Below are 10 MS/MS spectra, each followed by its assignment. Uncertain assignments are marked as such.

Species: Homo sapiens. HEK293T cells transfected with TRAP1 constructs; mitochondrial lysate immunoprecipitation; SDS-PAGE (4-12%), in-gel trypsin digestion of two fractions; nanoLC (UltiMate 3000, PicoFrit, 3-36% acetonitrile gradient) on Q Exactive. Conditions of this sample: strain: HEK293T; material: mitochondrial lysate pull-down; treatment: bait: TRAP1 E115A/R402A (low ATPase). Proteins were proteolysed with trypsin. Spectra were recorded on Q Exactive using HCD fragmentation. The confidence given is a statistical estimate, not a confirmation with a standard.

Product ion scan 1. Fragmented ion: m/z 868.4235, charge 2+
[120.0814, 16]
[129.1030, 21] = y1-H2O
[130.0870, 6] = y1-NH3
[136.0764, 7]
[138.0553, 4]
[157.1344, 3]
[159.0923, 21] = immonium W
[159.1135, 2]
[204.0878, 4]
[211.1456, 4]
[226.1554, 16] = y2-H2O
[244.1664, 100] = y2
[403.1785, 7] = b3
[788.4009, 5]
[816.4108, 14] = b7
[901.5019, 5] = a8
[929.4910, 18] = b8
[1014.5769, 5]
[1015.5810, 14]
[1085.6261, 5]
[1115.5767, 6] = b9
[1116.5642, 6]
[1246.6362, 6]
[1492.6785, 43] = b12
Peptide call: RMN(deam)TLQAIWMMDPK (85%)

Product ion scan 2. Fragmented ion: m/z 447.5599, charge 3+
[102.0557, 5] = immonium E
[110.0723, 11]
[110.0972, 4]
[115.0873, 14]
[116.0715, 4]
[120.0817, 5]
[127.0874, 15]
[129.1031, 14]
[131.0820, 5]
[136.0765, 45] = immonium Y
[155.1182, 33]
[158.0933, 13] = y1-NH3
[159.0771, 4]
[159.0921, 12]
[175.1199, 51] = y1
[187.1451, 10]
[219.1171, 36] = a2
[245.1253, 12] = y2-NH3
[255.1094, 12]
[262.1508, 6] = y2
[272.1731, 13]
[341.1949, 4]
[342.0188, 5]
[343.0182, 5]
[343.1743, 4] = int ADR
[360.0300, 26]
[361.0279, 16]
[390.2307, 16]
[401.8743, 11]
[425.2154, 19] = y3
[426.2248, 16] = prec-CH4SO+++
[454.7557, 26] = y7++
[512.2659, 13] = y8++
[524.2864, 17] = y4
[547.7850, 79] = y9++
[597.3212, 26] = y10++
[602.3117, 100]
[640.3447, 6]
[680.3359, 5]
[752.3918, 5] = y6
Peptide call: M(ox)VADRVEVYSR (99%)

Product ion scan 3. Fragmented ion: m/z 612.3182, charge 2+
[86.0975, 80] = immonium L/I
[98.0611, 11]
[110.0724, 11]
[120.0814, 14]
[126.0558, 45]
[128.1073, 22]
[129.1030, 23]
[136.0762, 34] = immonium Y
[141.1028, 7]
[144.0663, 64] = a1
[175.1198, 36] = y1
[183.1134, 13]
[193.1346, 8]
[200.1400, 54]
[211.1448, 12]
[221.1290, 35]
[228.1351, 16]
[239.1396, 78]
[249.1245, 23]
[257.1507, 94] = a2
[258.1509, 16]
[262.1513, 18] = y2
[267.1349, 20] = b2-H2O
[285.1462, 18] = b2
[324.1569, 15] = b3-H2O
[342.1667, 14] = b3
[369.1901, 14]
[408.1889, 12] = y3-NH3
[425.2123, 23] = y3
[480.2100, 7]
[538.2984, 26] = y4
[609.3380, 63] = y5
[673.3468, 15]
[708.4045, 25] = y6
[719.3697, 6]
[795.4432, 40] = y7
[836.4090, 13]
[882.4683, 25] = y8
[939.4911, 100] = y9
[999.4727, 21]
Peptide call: (ac)-ELGSSVALYSR (40%)

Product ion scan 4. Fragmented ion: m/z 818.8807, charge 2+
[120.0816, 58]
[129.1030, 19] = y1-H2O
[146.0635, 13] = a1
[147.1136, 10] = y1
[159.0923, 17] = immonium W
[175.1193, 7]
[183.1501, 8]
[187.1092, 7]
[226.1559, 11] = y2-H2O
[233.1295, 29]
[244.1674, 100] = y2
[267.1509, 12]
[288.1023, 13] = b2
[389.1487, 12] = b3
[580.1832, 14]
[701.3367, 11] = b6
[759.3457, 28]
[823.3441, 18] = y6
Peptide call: (ac)-MNTLQAIWM(ox)MDPK (50%); else (ac)-MNTLQAIWMM(ox)DPK (30%); else (ac)-MNTLQAIW(ox)MMDPK (5%)

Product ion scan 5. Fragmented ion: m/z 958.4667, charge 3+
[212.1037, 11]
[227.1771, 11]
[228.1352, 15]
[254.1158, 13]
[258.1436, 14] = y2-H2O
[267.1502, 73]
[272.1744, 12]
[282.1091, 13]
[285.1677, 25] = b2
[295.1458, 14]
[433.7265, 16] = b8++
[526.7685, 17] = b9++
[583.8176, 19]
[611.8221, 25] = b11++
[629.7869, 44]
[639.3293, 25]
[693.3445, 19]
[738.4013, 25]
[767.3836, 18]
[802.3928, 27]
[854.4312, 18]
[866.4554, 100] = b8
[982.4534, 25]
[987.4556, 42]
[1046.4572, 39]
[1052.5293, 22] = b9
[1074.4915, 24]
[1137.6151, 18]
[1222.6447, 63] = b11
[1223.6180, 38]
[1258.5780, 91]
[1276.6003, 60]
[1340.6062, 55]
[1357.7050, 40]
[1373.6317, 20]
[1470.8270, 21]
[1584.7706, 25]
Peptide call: QRPGQGLEWIGEINPNDGRSNYNEK with an M+2 precursor (55%)

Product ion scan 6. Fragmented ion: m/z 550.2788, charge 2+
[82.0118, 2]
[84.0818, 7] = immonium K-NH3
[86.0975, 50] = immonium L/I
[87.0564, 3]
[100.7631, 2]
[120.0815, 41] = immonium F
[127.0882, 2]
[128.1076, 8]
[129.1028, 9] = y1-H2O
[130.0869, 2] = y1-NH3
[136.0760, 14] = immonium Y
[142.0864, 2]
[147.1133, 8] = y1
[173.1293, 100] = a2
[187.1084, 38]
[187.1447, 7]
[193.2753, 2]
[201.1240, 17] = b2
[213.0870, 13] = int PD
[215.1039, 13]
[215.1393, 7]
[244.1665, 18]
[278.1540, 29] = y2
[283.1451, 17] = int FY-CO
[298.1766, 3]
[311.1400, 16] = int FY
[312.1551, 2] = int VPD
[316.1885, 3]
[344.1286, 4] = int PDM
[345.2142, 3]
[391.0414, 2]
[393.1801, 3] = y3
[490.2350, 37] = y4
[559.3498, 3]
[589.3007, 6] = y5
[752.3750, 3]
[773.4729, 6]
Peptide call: SIFYVPDMK (99%)

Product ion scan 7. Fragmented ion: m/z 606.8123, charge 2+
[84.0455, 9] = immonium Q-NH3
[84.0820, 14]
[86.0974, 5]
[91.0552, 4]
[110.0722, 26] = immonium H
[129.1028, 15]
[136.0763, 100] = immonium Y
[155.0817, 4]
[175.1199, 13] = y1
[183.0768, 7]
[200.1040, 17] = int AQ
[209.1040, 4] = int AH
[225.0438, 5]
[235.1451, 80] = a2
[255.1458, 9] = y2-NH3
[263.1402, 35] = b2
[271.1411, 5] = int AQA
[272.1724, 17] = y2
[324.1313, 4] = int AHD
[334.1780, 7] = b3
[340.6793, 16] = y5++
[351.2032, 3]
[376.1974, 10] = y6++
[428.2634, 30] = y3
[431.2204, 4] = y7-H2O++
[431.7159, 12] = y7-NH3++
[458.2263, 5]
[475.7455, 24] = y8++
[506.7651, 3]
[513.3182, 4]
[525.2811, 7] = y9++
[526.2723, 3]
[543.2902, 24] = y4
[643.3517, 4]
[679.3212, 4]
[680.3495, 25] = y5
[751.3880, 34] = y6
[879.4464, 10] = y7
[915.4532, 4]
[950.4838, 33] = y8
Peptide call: YVAQAHDK(fo)PR (90%)

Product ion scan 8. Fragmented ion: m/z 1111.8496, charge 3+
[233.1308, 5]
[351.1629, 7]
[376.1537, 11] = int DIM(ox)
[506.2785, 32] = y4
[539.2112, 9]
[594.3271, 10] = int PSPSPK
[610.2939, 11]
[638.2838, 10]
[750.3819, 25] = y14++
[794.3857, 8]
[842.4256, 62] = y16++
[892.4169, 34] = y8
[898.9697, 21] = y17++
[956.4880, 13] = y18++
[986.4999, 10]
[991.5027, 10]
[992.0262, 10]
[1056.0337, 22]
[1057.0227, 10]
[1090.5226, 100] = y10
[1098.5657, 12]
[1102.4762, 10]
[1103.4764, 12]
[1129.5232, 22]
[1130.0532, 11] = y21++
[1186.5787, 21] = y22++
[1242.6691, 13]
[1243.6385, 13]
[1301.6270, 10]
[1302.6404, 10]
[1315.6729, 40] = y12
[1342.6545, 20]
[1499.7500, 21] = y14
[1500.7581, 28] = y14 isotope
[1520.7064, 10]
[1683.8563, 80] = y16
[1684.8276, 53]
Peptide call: NVGNNSFNDIM(ox)EAN(deam)LPSPSPKPTPSSDMTVR (55%); else NVGNN(deam)SFNDIM(ox)EANLPSPSPKPTPSSDMTVR (10%); else NVGNNSFN(deam)DIM(ox)EANLPSPSPKPTPSSDMTVR (10%); else NVGN(deam)NSFNDIM(ox)EANLPSPSPKPTPSSDMTVR (10%)

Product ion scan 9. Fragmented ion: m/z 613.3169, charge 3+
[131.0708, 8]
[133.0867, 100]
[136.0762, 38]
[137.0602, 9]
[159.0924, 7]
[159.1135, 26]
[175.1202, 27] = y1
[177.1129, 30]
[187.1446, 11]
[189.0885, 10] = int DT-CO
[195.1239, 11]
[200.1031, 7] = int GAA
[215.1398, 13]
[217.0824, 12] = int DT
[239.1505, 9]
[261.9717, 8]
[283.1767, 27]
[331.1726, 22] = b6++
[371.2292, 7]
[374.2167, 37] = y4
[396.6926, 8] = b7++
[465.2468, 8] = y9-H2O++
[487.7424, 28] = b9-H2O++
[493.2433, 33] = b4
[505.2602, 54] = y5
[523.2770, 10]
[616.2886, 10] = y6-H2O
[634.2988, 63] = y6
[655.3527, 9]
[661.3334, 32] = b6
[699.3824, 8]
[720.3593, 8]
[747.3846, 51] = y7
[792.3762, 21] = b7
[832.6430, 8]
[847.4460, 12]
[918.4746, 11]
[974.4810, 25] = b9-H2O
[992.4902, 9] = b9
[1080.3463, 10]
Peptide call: (+26)-LDTHPAMVTVLEMGAAR (75%)

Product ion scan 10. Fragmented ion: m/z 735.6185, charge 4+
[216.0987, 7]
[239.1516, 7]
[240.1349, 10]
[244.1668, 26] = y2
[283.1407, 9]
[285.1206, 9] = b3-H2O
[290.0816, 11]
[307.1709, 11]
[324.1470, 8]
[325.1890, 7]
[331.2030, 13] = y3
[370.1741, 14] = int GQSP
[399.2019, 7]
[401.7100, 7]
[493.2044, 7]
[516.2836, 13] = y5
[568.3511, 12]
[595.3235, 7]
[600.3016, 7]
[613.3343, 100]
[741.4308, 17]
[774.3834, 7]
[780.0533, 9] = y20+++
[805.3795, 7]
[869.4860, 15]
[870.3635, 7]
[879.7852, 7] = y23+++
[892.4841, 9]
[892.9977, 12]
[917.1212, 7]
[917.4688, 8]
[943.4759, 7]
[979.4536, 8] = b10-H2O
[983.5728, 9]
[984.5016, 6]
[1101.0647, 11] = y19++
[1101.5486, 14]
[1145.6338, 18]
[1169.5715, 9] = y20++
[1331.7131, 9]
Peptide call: SSQSLVHSNGNTYLNW(diox)YLQKAGQSPK (30%)